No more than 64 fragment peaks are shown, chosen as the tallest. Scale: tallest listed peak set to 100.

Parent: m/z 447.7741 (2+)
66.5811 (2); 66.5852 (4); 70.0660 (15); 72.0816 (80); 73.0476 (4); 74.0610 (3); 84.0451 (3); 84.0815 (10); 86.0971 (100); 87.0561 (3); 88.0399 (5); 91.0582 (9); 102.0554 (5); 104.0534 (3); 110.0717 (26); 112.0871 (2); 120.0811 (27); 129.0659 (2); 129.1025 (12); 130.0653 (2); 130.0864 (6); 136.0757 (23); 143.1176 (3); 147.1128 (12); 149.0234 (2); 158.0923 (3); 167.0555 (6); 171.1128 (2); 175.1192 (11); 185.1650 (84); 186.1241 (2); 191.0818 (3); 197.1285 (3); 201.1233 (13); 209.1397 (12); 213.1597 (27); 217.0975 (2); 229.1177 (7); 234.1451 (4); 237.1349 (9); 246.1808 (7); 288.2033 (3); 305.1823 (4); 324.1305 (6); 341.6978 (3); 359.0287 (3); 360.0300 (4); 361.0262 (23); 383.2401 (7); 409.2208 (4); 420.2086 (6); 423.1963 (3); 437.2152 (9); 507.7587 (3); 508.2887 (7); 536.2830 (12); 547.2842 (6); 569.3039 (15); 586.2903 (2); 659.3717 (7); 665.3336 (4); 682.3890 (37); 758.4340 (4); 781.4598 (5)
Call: LVLGEHVK
Certainty: 99%
Elemental formula: C41H71N11O11; Calculated monoisotopic mass: 893.5335 Da; Backbone bonds with an ion: 6 of 7; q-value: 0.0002; Organism: Myxococcus xanthus; Precursor neutral mass: 893.534 Da; Residues the ladder does not order: G4-E5
Ions assigned: {"imm(V)": 72.0816, "imm(E-H2O)": 84.0451, "imm(K-NH3)": 84.0815, "imm(L/I)": 86.0971, "imm(E)": 102.0554, "imm(H)": 110.0717, "y1-H2O": 129.1025, "y1-NH3": 130.0864, "internal-LG-CO": 143.1176, "y1": 147.1128, "internal-LG": 171.1128, "a2": 185.1650, "internal-HV-CO": 209.1397, "b2": 213.1597, "internal-HV": 237.1349, "y2": 246.1808, "internal-GEH": 324.1305, "y6(2+)": 341.6978, "y3": 383.2401, "internal-GEHV": 423.1963, "internal-LGEH": 437.2152, "y5": 569.3039, "y6": 682.3890, "y7": 781.4598}

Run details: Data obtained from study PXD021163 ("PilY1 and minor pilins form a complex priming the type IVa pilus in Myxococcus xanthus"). Origin (species): Myxococcus xanthus DK 1622. Recorded for this sample: strain: DK1622 derivative. The enzyme used for digestion was trypsin. Acquisition was done on Q Exactive.